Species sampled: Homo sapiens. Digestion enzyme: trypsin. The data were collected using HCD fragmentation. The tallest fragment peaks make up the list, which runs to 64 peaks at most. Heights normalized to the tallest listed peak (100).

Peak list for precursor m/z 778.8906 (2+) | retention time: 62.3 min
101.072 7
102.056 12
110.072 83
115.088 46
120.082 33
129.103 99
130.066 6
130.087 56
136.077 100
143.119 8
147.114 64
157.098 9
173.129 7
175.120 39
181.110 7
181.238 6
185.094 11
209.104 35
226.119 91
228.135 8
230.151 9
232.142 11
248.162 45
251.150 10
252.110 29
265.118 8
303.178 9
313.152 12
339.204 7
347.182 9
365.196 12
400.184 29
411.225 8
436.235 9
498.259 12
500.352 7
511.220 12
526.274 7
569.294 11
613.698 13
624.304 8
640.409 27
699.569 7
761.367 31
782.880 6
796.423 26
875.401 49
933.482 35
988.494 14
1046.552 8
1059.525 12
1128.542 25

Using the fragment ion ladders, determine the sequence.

In neutral form, the 2+ precursor at m/z 778.8906 has a mass of 1555.767 Da.

Stepping through the y ions from the C-terminus, beginning from water plus a proton (19.018):
y1 147.114: +128.096 = K
y2 248.162: +101.048 = T
y3 411.225: +163.063 = Y
y4 498.259: +87.034 = S
y5 569.294: +71.035 = A
y7 796.423: +227.129 = a gap, perhaps A + R, or L/I + N, or Q + V
y8 933.482: +137.059 = H
y9 1046.552: +113.070 = L/I
Delta mass, final y ion to intact peptide (MH+): 510.22 = an unresolved gap

b series, N-terminal end first, starting from the mass of a proton (1.007):
b? 511.220: +510.213 = an unresolved gap
b? 624.304: +113.084 = L/I
b? 761.367: +137.063 = H
b? 875.401: +114.034 = N
b? 988.494: +113.093 = L/I
b? 1059.525: +71.031 = A

Putting the steps together: {510.213}LHNLASYTK. This is not a full sequence. L stands for leucine or isoleucine, which have the same mass.

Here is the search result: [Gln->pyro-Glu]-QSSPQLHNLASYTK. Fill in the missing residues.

- [Gln->pyro-Glu]-QSSPQ: calculated 510.207, observed 510.213
Peptide mass: 1555.763 Da (calculated).

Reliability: 99%
Identified fragments: [(101.072, "Q immonium"), (110.072, "H immonium"), (129.103, "y1-H2O"), (130.087, "y1-NH3"), (136.077, "Y immonium"), (147.114, "y1"), (157.098, "internal SP-CO"), (185.094, "internal SP"), (226.119, "internal PQ"), (228.135, "internal NL"), (230.151, "y2-H2O"), (248.162, "y2"), (251.150, "internal LH"), (252.110, "internal HN"), (265.118, "internal YT"), (313.152, "internal SPQ"), (339.204, "internal PQL"), (365.196, "internal LHN"), (400.184, "internal SSPQ"), (411.225, "y3"), (436.235, "internal HNLA"), (498.259, "y4"), (511.220, "b5"), (569.294, "y5"), (624.304, "b6"), (761.367, "b7"), (796.423, "y7"), (875.401, "b8"), (933.482, "y8"), (988.494, "b9"), (1046.552, "y9"), (1059.525, "b10"), (1128.542, "b11-H2O")]